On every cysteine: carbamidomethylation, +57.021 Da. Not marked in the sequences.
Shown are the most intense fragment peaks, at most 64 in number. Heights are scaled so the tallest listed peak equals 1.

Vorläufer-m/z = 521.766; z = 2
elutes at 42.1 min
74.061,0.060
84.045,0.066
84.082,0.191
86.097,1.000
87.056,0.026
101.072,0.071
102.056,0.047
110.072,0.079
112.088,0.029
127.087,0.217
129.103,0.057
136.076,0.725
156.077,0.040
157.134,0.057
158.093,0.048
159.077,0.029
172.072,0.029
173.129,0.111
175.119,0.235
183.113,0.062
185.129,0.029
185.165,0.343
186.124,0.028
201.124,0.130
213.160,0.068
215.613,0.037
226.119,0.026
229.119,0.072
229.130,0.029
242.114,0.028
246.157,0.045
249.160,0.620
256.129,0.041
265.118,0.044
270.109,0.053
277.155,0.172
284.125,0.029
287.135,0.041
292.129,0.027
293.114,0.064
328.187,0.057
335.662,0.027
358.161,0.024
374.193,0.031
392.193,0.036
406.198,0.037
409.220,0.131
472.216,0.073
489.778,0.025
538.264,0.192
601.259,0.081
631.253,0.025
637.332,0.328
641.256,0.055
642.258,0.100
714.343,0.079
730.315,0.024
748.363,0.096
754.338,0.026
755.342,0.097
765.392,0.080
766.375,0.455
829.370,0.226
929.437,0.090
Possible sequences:
1. LYQ[+0.9840]VEYAR (very high, 99%)
Modified residues: deamidation on Q3
Chemical formula: C48H71N11O15
Monoisotopic mass: 1041.5131 Da
Bonds covered: 7 of 7
Species: Methanococcus maripaludis
Precursor neutral mass: 1041.517 Da
Order taken from the database: none
What each peak is: 86.097 (imm L/I) | 136.076 (imm Y) | 249.160 (a2+) | 766.375 (y6+) | 637.332 (y5+) | 175.119 (y1+) | 538.264 (y4+) | 277.155 (b2+) | 409.220 (y3+) | 201.124 (int Q[+0.9840]V-CO) | 748.363 (y6-H2O+) | 929.437 (y7+) | 229.119 (int Q[+0.9840]V) | 84.045 (imm E-H2O) | 293.114 (int YQ[+0.9840]) | 158.093 (y1-NH3+) | 102.056 (imm E) | 246.157 (y2+) | 265.118 (int YQ[+0.9840]-CO) | 406.198 (b3+) | 392.193 (y3-NH3+) | 112.088 (imm R-NH3) | 229.130 (y2-NH3+) | 358.161 (int Q[+0.9840]VE)

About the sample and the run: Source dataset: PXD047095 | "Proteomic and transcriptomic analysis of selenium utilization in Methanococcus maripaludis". The sample material stems from Methanococcus maripaludis. The study asks which genes and proteins of the methanogenic archaeon Methanococcus maripaludis respond to selenium supply. Five replicate cultures grown with selenite (culture 0) were serially passaged eight times in selenium-free medium (cultures 1 to 8), and the proteome and transcriptome of selenium-adequate and selenium-depleted cells were compared. Selenium sources and putative transporter mutants were further tested with a reporter strain. Sample conditions: strain: JJ (DSM 2067); genome: CP026606; material: cells; medium: McSe medium. For digestion, trypsin was used. The peptide ions were fragmented by HCD; the mass spectrometer was Q Exactive.